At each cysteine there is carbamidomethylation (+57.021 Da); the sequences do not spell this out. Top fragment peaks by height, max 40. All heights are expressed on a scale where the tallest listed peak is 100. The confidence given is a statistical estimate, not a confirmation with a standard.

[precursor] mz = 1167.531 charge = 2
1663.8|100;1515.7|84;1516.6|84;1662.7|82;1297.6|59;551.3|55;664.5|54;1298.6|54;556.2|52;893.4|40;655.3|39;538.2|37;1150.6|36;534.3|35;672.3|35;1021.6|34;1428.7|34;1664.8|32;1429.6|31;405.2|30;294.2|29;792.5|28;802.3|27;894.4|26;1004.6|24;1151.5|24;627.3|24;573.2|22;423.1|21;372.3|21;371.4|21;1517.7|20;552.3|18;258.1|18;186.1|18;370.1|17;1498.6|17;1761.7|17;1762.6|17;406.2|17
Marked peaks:
- b3, 186.1
- y2, 294.2
- b5, 372.3
- y3-H2O, 405.2
- y3, 423.1
- y4-NH3, 534.3
- y4, 551.3
- y4 M+1, 552.3
- b7-NH3, 556.2
- b7, 573.2
- b8-NH3, 655.3
- y5, 664.5
- b8, 672.3
- y6, 792.5
- b9-NH3, 802.3
- y7, 893.4
- y7 M+1, 894.4
- y8-NH3, 1004.6
- y8, 1021.6
- y9, 1150.6
- y9 M+1, 1151.5
- y10, 1297.6
- y10 M+1, 1298.6
- y11, 1428.7
- y11 M+1, 1429.6
- y12-NH3, 1498.6
- y12, 1515.7
- y12 M+1, 1516.6
- y13, 1662.7
- y13 M+1, 1663.8
- y14, 1761.7
- y14 M+1, 1762.6
Sequence: AGGAN[+0.9840]SNVFSMFEQTQIQEFK [0.65]; else AGGANSN[+0.9840]VFSMFEQTQIQEFK [0.15]

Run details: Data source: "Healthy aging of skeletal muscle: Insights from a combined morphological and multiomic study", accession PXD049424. Sample origin: Homo sapiens. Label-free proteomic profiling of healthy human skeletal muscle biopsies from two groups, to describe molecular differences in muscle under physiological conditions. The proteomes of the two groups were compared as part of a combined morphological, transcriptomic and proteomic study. Conditions of this sample: material: skeletal muscle biopsy; clinical group: healthy (no neuromuscular disorder); extract: whole tissue protein lysate, tryptic digest. Enzyme: trypsin. Spectra were recorded on Orbitrap Fusion Lumos using HCD fragmentation. Fragment tolerance: 0.5 m/z.